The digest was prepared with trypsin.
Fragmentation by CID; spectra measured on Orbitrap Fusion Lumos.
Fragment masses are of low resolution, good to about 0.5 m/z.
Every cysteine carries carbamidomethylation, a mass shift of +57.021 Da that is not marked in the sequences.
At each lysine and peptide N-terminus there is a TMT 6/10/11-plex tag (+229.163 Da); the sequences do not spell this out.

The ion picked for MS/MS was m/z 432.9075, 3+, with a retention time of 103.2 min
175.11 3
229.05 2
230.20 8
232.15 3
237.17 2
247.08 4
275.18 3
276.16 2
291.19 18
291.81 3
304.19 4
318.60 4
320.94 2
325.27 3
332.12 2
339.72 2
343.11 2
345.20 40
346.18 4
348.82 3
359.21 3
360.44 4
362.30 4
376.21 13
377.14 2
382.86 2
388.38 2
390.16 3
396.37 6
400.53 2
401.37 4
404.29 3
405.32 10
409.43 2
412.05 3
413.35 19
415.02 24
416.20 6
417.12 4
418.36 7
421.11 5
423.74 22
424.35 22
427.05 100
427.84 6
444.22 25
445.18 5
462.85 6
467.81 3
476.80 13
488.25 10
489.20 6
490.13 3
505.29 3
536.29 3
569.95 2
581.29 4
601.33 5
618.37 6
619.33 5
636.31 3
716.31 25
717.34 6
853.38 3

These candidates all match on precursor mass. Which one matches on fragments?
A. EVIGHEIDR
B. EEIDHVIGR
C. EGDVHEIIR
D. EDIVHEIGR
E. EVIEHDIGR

B: EEIDHVIGR. Matches (b and y ions) = 3 for A, 15 for B, 5 for C, 7 for D and 6 for E.

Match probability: 99%
Peaks accounted for:
mz,ion
345.20,y(3)
716.31,b(4)
444.22,y(4)
291.19,y(5)^2+
476.80,b(6)^2+
405.32,y(7)^2+
488.25,b(2)
717.34,b(4) isotope
445.18,y(4) isotope
601.33,b(3)
581.29,y(5)
232.15,y(2)
359.21,b(1)
348.82,y(6)^2+
175.11,y(1)
853.38,b(5)